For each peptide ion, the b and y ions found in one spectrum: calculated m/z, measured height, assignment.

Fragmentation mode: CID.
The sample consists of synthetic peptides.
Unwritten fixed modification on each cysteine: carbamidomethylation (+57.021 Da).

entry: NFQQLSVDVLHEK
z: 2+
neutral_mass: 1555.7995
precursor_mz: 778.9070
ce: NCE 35
mass: [262.119, 276.155, 390.177, 413.214, 420.235, 463.751, 518.236, 520.293, 526.298, 584.322, 625.367, 631.320, 641.333, 648.351, 705.854, 718.352, 721.886, 740.394, 817.420, 839.462, 926.494, 932.447, 1031.516, 1039.578, 1144.600, 1167.637, 1281.659, 1295.695, 1410.701, 1442.764]
I: [3, 4, 12, 13, 1, 1, 11, 2, 16, 1, 23, 22, 1, 9, 1, 8, 12, 37, 3, 25, 100, 5, 4, 52, 5, 31, 11, 10, 5, 1]
label: ["b2+", "y2+", "b3+", "y3+", "y7++", "y8++", "b4+", "y9++", "y4+", "y10++", "y5+", "b5+", "b11++", "y11++", "b12++", "b6+", "y12++", "y6+", "b7+", "y7+", "y8+", "b8+", "b9+", "y9+", "b10+", "y10+", "b11+", "y11+", "b12+", "y12+"]

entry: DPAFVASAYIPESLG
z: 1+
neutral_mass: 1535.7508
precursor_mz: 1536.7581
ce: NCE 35
mass: [431.193, 502.251, 530.261, 601.298, 615.335, 688.330, 759.367, 778.398, 849.435, 922.430, 936.467, 1007.504, 1035.515, 1106.573, 1132.567, 1253.641, 1261.610, 1324.678, 1348.642, 1421.731, 1461.726]
I: [1, 1, 1, 2, 1, 1, 5, 1, 1, 31, 2, 2, 100, 1, 1, 1, 2, 1, 6, 1, 27]
label: ["b4+", "y5+", "b5+", "b6+", "y6+", "b7+", "b8+", "y7+", "y8+", "b9+", "y9+", "y10+", "b10+", "y11+", "b11+", "y12+", "b12+", "y13+", "b13+", "y14+", "b14+"]

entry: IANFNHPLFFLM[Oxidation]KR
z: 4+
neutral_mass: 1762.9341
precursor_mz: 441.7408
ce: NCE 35
mass: [152.111, 175.119, 185.128, 188.449, 225.628, 237.472, 282.170, 286.495, 299.171, 303.214, 324.190, 349.174, 355.705, 356.541, 397.701, 402.227, 429.239, 446.240, 450.249, 454.243, 485.781, 489.264, 527.777, 530.615, 534.307, 560.283, 563.333, 601.311, 602.837, 659.858, 697.342, 710.402, 731.371, 733.392, 790.414, 794.394, 857.470, 907.478, 970.554, 1067.607, 1201.615, 1204.666]
I: [1, 1, 6, 1, 1, 1, 1, 1, 1, 1, 1, 1, 1, 4, 1, 1, 1, 1, 1, 1, 1, 5, 100, 2, 7, 1, 1, 1, 2, 3, 1, 1, 1, 4, 1, 1, 1, 1, 1, 1, 1, 1]
label: ["y2++", "y1+", "b2+", "y4+++", "y3++", "y5+++", "y4++", "y6+++", "b3+", "y2+", "y7+++", "b6++", "y5++", "y8+++", "b7++", "y9+++", "y6++", "b4+", "y3+", "b8++", "y7++", "y11+++", "b9++", "b13+++", "y8++", "b5+", "y4+", "b10++", "y9++", "y10++", "b6+", "y5+", "b12++", "y11++", "y12++", "b7+", "y6+", "b8+", "y7+", "y8+", "b10+", "y9+"]

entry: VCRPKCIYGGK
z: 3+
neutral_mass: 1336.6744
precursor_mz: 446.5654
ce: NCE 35
mass: [131.081, 147.113, 204.134, 208.607, 212.613, 257.134, 260.106, 261.156, 269.155, 321.181, 349.171, 401.197, 416.207, 424.219, 457.739, 461.744, 513.260, 537.303, 539.795, 567.781, 596.292, 619.810, 641.355, 697.334, 801.386, 825.429, 914.470, 922.482, 1077.533, 1078.583]
I: [1, 1, 1, 1, 1, 1, 3, 4, 1, 4, 9, 14, 18, 18, 5, 7, 1, 12, 24, 2, 9, 100, 12, 10, 1, 1, 1, 1, 1, 1]
label: ["y3++", "y1+", "y2+", "b3++", "y4++", "b4++", "b2+", "y3+", "y5++", "b5++", "y6++", "b6++", "b3+", "y4+", "b7++", "y8++", "b4+", "y5+", "y9++", "b9++", "b10++", "y10++", "b5+", "y6+", "b6+", "y7+", "b7+", "y8+", "b8+", "y9+"]

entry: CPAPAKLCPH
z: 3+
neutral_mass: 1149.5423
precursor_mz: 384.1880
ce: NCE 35
mass: [127.068, 156.077, 207.084, 253.130, 258.091, 263.626, 313.160, 327.673, 329.128, 363.192, 369.702, 411.718, 413.160, 426.181, 447.237, 449.717, 495.763, 497.218, 498.244, 526.244, 625.313, 654.339, 725.376, 738.397, 822.429, 893.466, 898.427]
I: [1, 9, 1, 12, 4, 17, 2, 5, 12, 17, 5, 100, 15, 1, 92, 2, 54, 14, 8, 18, 4, 3, 1, 1, 3, 1, 1]
label: ["y2++", "y1+", "y3++", "y2+", "b2+", "y4++", "b6++", "y5++", "b3+", "y6++", "b7++", "y7++", "y3+", "b4+", "y8++", "b8++", "y9++", "b5+", "b9++", "y4+", "b6+", "y5+", "y6+", "b7+", "y7+", "y8+", "b8+"]